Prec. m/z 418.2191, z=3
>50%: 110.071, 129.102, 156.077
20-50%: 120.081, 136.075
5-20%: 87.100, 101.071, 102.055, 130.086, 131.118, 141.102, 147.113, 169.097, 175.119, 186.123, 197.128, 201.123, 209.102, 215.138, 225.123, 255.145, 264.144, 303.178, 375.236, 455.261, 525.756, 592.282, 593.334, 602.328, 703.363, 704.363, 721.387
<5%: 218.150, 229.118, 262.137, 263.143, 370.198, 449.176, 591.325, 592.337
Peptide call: GKQEAHFSLVH (99%)
Modifications: none | Chemical formula: C56H85N17O16 | Precursor mass error: -0.4 ppm | Measured neutral mass: 1251.635 Da | Specificity: one end was not made by the enzyme
Explained peaks: y1 at 156.077, imm(H) at 110.071, imm(F) at 120.081, int. SL at 201.123, b2 at 186.123, y2 at 255.145, imm(Q) at 101.071, y9-NH3++ at 525.756, imm(E) at 102.055, y4 at 455.261, y5 at 602.328, int. AH at 209.102, b2-NH3 at 169.097, y6++ at 370.198

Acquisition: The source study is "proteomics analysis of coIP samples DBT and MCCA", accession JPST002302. Taxon: Mus musculus. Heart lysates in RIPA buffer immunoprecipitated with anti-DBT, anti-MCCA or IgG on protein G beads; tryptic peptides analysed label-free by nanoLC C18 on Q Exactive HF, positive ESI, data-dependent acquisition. Experimental condition: treatment: IgG control pull-down. Cleavage enzyme: trypsin. Fragmentation | HCD.